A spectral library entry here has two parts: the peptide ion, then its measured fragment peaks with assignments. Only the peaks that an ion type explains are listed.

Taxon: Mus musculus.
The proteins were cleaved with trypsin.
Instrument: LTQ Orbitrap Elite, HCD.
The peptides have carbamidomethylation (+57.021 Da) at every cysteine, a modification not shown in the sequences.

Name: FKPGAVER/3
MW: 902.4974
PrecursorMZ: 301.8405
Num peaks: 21
120.081 100 imm F
155.082 13 internal-PG
158.092 6 y1-NH3
175.119 57 y1
202.119 5 y3²⁺
226.119 20 internal-PGA
276.170 5 b2
286.151 15 y2-H2O
287.133 10 y2-NH3
304.162 91 y2
306.161 6 y6-NH3²⁺
314.675 22 y6²⁺
354.214 15 internal-KPGA
370.213 5 y7-NH3²⁺
378.722 15 y7²⁺
403.230 44 y3
413.218 5 b4-NH3
474.268 12 y4
484.254 13 b5-NH3
531.289 36 y5
628.342 39 y6
Probability: 99%

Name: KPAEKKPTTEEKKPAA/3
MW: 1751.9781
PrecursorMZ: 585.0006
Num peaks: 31
141.103 17 internal-PA-CO
169.098 43 internal-PA
226.155 15 b2
240.135 28 y3-H2O
257.198 19 internal-KK
258.145 100 y3
279.181 11 b3-H2O
298.141 24 internal-PAE
386.240 25 y4
426.236 21 b4
514.336 12 y5
536.292 30 y10²⁺
542.304 61 y15³⁺
554.330 30 b5
579.000 29 parent-H2O³⁺
579.329 66 parent-NH3³⁺
620.337 12 b11²⁺
620.836 12 b11²⁺+i
664.390 12 y12²⁺
675.877 11 b12-NH3²⁺
684.381 35 b12²⁺
686.337 14 internal-PTTEEK
728.902 9 y13²⁺
748.434 11 b13²⁺
748.932 13 b13²⁺+i
764.430 21 y14²⁺
803.944 11 y15-H2O²⁺
812.952 70 y15²⁺
1071.572 25 y10
1239.655 8 b11
1367.757 15 b12
Probability: 99%

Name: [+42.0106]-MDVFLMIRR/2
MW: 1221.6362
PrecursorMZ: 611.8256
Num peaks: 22
120.080 14 imm F
146.063 19 a1
174.058 35 b1
175.118 75 y1
289.084 53 b2
344.717 8 y5²⁺
360.157 26 a3
388.152 54 b3
418.250 18 y6²⁺
427.276 9 y3-NH3
467.784 100 y7²⁺
525.298 14 y8²⁺
535.220 22 b4
558.316 27 y4-NH3
575.343 14 y4
648.304 9 b5
671.399 33 y5-NH3
688.426 14 y5
818.467 42 y6-NH3
835.493 19 y6
1032.561 9 y8-NH3
1048.528 14 b8
Probability: 99%

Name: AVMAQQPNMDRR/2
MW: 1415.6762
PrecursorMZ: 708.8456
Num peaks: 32
143.118 28 a2
171.113 30 b2
175.119 48 y1
200.102 5 internal-AQ
302.152 38 b3
313.210 19 y2-H2O
314.195 4 y2-NH3
328.161 6 internal-AQQ
331.144 15 internal-MAQ
331.220 100 y2
373.191 22 b4
394.697 5 y6²⁺
429.220 4 y3-NH3
458.168 10 internal-PNMD
458.725 5 y7²⁺
459.204 5 internal-MAQQ
501.248 13 b5
558.272 12 y9²⁺
612.278 4 b6-NH3
614.272 4 internal-PNMDR
623.790 17 y10²⁺
629.301 19 b6
674.306 4 y5-NH3
700.336 21 parent-NH3²⁺
770.372 11 y6-H2O
771.356 49 y6-NH3
788.381 14 y6
899.416 5 y7-NH3
1027.477 11 y8-NH3
1098.499 14 y9-NH3
1229.552 6 y10-NH3
1242.577 4 b11
Probability: 99%